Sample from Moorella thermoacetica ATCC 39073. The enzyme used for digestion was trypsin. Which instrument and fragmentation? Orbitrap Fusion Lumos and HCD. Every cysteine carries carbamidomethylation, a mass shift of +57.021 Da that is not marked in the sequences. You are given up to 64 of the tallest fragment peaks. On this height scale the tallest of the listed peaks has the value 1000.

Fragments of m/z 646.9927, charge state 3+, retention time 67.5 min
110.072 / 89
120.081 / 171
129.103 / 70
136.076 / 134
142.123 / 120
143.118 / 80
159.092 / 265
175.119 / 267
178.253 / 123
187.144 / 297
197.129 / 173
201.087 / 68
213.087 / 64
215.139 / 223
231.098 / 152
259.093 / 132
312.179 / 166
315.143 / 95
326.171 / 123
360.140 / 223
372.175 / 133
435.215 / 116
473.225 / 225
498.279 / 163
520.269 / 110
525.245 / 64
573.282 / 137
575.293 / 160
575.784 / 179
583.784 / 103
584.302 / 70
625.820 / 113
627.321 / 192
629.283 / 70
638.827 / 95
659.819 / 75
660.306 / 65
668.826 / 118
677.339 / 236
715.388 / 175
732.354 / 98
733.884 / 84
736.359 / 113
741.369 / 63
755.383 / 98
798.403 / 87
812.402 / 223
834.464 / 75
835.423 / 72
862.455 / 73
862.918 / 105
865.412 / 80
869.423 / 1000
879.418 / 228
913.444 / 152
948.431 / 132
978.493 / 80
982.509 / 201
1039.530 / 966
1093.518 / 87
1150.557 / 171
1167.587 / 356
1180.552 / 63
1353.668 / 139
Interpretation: ITEELWQGLGGQESVHR (0.99)
PTMs: none
Formula: C84H131N25O28
Theoretical neutral mass: 1937.9595 Da
Error: -1.7 ppm
Cleavage: one end was not made by the enzyme
Residues whose order the peaks leave open: S14-V15
Labelled peaks: {"immonium H": 110.072, "immonium W": 159.092, "y1": 175.119, "a2": 187.144, "b2-18": 197.129, "internal TE-18": 213.087, "b2": 215.139, "internal TE": 231.098, "internal EE": 259.093, "y2": 312.179, "internal WQ": 315.143, "b3-18": 326.171, "internal TEE": 360.140, "internal EEL": 372.175, "y8^2+": 435.215, "b4": 473.225, "y4": 498.279, "y10^2+": 520.269, "y11-18^2+": 575.293, "y11-17^2+": 575.784, "y11^2+": 584.302, "y5": 627.321, "y12-17^2+": 668.826, "y12^2+": 677.339, "y13^2+": 733.884, "y6": 755.383, "y14^2+": 798.403, "y7": 812.402, "y15^2+": 862.918, "y8": 869.423, "y16^2+": 913.444, "y9": 982.509, "y10": 1039.530, "y11-17": 1150.557, "y11": 1167.587, "y12": 1353.668}